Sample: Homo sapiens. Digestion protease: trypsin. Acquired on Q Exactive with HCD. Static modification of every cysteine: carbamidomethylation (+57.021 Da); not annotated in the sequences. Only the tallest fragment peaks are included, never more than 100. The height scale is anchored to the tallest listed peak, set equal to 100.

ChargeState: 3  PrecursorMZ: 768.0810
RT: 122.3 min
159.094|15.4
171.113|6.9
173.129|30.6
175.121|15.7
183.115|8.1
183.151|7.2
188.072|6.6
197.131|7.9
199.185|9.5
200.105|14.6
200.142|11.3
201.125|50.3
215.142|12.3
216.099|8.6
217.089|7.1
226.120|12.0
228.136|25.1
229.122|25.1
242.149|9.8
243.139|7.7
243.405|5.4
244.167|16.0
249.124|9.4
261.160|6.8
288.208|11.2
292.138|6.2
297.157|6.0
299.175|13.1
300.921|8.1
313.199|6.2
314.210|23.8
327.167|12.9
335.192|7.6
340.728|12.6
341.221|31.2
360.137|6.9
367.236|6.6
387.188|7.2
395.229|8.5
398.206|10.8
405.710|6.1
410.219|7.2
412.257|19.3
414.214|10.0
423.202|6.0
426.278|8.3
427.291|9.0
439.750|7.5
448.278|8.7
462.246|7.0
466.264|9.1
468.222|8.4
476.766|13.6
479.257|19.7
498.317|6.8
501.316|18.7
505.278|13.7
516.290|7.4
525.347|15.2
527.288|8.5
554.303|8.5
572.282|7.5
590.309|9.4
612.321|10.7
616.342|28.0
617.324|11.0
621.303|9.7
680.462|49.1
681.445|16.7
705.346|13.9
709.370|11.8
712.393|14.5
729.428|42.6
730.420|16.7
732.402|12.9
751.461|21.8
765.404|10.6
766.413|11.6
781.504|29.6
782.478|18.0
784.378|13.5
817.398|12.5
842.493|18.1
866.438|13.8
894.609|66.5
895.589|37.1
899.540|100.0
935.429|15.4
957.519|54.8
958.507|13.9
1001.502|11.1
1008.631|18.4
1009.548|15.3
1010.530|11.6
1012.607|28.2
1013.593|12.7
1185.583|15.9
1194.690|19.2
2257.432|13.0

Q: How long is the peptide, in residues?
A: The peptide has 20 residues.

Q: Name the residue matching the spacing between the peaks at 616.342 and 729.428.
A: Taking the difference yields 113.086, in agreement with leucine or isoleucine (L/I), residue mass 113.084.

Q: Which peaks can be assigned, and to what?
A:
175.121: y1
200.142: a2
228.136: b2
299.175: internal-QLG
327.167: internal-PQT
360.137: internal-CAQ
412.257: internal-QLGI
501.316: y4
554.303: b5
616.342: y5
712.393: y6-17
729.428: y6
784.378: b7
842.493: y7
866.438: y15-17^2
899.540: y8
1012.607: y9
1194.690: y11-17

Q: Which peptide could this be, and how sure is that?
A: INPQTTEFCAQLGIIDINVR
Assignment confidence: confident, 99%

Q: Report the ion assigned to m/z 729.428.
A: m/z 729.428 is identified as y6, representing the last 6 residues (IDINVR), charge 1+.

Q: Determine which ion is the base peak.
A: The ion y8 accounts for m/z 899.540: the last 8 residues (GIIDINVR), charge 1+.